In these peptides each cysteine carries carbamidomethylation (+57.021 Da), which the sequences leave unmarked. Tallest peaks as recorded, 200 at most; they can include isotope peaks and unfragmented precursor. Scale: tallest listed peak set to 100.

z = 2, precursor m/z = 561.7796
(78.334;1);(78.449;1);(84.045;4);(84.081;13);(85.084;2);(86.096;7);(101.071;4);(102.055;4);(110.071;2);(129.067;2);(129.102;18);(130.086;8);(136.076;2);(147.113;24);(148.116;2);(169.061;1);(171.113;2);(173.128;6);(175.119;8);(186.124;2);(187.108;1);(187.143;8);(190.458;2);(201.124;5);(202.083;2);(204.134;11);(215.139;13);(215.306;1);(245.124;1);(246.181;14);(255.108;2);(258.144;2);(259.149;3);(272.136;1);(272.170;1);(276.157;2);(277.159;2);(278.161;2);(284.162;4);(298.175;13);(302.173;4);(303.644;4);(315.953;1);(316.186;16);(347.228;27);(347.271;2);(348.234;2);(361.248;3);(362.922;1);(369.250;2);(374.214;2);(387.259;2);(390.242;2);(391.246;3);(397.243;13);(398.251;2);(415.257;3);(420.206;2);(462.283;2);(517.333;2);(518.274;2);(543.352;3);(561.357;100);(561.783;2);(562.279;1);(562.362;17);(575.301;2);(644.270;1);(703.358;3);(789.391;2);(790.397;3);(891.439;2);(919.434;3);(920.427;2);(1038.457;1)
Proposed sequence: DRFVGQSEGK
How sure: high, 99%
Mods: none; Formula: C47H75N15O17; Mass error: -1.7 ppm; Bonds covered: 7 of 9; Source protein: SAFB-like transcription modulator (SLTM, Q9NWH9); Protein positions: 794-803; Neutral mass: 1121.545 Da; Order taken from the database: D1-R2, F3-V4
Labelled peaks: 84.045 is imm. E-H2O, 84.081 is imm. K-NH3, 85.084 is imm. K-NH3 M+1, 101.071 is imm. Q, 102.055 is imm. E, 129.102 is y1-H2O, 130.086 is y1-NH3, 147.113 is y1, 148.116 is y1 M+1, 186.124 is y2-H2O, 187.108 is y2-NH3, 204.134 is y2, 255.108 is b2-NH3, 272.136 is b2, 420.206 is y4, 518.274 is b4, 561.783 is prec²⁺, 562.279 is prec²⁺ M+1, 575.301 is b5, 703.358 is b6, 790.397 is b7, 891.439 is a8, 919.434 is b8

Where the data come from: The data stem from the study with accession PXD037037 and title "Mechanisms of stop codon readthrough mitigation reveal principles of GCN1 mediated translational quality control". Organisms in this study: Caenorhabditis elegans and Homo sapiens. Proteins were proteolysed with trypsin. Fragment spectra were generated by HCD and measured on Q Exactive HF.